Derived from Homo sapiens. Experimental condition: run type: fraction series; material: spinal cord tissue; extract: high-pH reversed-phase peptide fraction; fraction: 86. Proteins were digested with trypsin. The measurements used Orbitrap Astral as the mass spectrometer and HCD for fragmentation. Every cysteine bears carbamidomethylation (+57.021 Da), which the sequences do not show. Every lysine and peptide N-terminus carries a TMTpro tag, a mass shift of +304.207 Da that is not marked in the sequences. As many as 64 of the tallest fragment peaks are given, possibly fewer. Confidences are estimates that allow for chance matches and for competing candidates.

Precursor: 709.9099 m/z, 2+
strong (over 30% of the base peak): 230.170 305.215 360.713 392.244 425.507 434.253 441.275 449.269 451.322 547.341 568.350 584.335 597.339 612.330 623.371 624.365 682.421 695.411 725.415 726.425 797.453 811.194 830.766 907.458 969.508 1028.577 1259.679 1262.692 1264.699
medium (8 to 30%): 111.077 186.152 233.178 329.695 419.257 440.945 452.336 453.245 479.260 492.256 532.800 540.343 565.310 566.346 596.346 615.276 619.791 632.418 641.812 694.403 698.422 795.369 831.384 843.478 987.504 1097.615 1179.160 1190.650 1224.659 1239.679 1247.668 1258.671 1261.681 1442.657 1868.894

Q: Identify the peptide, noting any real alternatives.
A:
- SGYLAGDK (0.99)

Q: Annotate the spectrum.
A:
y1 +K	451.322
y2 +D	566.346
y3 +G	623.371
y4 +A	694.403
b1 +S	392.244
b2 +G	449.269
b3 +Y	612.330
b4 +L	725.415
a3	584.335
intact tag	305.215

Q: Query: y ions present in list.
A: y1, y2, y3 and y4.

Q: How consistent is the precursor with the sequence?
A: The theoretical value, m/z 709.9104, yields a relative error of -0.7 ppm.

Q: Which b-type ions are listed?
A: b1, b2, b3 and b4.